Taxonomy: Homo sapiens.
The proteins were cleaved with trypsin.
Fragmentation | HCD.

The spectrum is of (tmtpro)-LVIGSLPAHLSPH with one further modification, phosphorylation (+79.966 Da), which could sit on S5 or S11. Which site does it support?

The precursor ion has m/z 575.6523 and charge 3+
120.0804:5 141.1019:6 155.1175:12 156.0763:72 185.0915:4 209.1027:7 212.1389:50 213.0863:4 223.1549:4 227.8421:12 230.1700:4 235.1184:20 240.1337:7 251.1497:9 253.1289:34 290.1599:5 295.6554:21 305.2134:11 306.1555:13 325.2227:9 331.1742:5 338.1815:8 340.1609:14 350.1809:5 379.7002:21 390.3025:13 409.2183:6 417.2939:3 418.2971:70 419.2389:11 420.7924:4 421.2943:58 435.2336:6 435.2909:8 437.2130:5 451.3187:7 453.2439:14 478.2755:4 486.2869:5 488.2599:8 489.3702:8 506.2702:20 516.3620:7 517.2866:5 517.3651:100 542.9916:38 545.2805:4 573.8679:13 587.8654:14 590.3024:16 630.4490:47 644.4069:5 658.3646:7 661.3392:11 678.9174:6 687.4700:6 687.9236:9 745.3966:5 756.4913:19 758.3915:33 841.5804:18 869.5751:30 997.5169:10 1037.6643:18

(tmtpro)-LVIGS(ph)LPAHLSPH, modified at S5. Looking at y5²⁺ at 295.6554, y7²⁺ at 379.7002 and y7 at 758.3915, the match is with S5, not with S11.

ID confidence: 0.99
Fragment matches: 156.0763 = y1, 185.0915 = int SP, 209.1027 = int AH, 223.1549 = int HL-CO, 235.1184 = y2-H2O, 251.1497 = int HL, 253.1289 = y2, 295.6554 = y5²⁺, 305.2134 = tag ion, 306.1555 = int PAH, 331.1742 = y6²⁺, 338.1815 = int HLS, 340.1609 = y3, 379.7002 = y7²⁺, 390.3025 = a1, 409.2183 = int AHLS, 418.2971 = b1, 419.2389 = int LPAH, 435.2336 = y4-H2O, 453.2439 = y4, 489.3702 = a2, 506.2702 = int PAHLS, 517.3651 = b2, 542.9916 = parent-H3PO4³⁺, 587.8654 = b9-H3PO4²⁺, 590.3024 = y5, 630.4490 = b3, 644.4069 = b10-H3PO4²⁺, 661.3392 = y6, 687.4700 = b4, 687.9236 = b11-H3PO4²⁺, 756.4913 = b5-H3PO4, 758.3915 = y7, 869.5751 = b6-H3PO4, 997.5169 = y10-H3PO4, 1037.6643 = b8-H3PO4